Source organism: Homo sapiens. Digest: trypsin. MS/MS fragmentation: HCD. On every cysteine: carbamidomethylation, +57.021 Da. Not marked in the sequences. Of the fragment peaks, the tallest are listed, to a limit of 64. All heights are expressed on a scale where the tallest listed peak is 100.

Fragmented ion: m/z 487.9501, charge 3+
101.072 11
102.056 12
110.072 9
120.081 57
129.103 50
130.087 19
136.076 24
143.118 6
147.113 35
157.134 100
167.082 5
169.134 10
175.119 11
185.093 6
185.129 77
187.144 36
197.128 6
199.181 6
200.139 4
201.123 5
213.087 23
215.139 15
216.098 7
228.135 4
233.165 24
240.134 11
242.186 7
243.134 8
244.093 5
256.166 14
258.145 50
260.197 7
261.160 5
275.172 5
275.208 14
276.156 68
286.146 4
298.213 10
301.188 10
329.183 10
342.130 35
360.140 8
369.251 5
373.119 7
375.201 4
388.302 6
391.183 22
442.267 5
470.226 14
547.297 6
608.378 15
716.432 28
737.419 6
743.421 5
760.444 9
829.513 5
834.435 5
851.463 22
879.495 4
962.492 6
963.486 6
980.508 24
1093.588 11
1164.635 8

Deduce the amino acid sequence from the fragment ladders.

The precursor m/z of 487.9501 at charge 3+ translates to a neutral mass of 1460.828 Da.

y ions in order from the C-terminus, measured from water plus a proton (19.018):
y1 147.113: +128.095 = K
y2 275.208: +128.095 = K
y? 608.378: +333.170 = an unassigned stretch
y? 737.419: +129.041 = E
y? 851.463: +114.044 = N
y? 980.508: +129.045 = E
y? 1093.588: +113.080 = L/I
y? 1164.635: +71.047 = A
Last y ion to MH+: 297.20 = an unassigned stretch

b series, read from the N-terminus, starting from a proton (1.007):
b2 185.129: +184.122 = a gap, perhaps A + L/I
b3 298.213: +113.084 = L/I
b4 369.251: +71.038 = A

These steps get as far as {184.122}LALENE{333.170}KK, leaving the gaps open. Read L as L or I.

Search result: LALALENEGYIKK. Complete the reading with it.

- LA: calculated 184.121, observed 184.122
- GYI: calculated 333.169, observed 333.170
Its calculated mass is 1460.824 Da, and the precursor gives 1460.828.

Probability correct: 0.99
Ion assignments: 147.113 = y(1) | 275.208 = y(2) | 608.378 = y(5) | 737.419 = y(6) | 851.463 = y(7) | 980.508 = y(8) | 1093.588 = y(9) | 547.297 = y(9)++ | 1164.635 = y(10) | 185.129 = b(2) | 298.213 = b(3) | 369.251 = b(4) | 129.103 = y(1)-H2O | 130.087 = y(1)-NH3 | 834.435 = y(7)-NH3 | 962.492 = y(8)-H2O | 963.486 = y(8)-NH3 | 157.134 = a(2) | 256.166 = int(ALA) | 102.056 = Imm-E | 136.076 = Imm-Y